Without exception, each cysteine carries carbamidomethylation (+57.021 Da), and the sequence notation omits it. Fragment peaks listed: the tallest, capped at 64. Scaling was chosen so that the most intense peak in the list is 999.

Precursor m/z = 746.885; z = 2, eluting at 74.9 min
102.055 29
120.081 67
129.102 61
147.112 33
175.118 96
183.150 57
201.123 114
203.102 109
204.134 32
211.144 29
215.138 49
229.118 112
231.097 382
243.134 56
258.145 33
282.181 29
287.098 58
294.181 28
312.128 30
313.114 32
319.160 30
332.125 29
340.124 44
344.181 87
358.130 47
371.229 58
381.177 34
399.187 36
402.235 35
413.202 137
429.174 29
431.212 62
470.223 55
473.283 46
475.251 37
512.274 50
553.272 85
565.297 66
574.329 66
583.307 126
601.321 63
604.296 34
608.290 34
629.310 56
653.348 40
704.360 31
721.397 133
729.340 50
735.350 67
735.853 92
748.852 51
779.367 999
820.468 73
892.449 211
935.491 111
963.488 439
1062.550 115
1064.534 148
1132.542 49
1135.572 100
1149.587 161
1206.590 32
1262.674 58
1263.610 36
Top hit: TELSVAIPEGTYGR, very high
Modified residues: none | Formula: C65H105N17O23 | Monoisotopic mass: 1491.7569 Da | Explained intensity: 63% | Source protein: Deoxyuridine 5'-triphosphate nucleotidohydrolase (AXG93_2587s1340, A0A176WQN6) | Position in protein: 169-182
Matched peaks: 779.367 y7, 963.488 y9, 231.097 b2, 892.449 y8, 1149.587 y11, 413.202 b4-18, 583.307 b6-18, 1062.550 y10, 201.123 int(LS), 203.102 a2, 175.118 y1, 344.181 b3, 553.272 y5, 601.321 b6, 431.212 b4, 371.229 int(LSVA), 1262.674 y12, 183.150 int(IP-28), 243.134 int(EL), 512.274 b5-18, 215.138 int(EL-28), 258.145 int(SVA), 282.181 int(AIP), 102.055 immonium E, 211.144 int(IP)

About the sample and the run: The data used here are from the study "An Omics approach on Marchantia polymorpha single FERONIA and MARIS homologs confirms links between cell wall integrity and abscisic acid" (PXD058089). The sample analysed here came from Marchantia polymorpha. Sample details: run type: fraction series; material: thallus with rhizoids; pooled conditions: Tak-1, Tak-2, Mpfer-1, Mpmri-1; extract: strong cation exchange fractionation; fraction: SCX fraction 6. Cleaved with trypsin. Measured on Q Exactive Plus (HCD).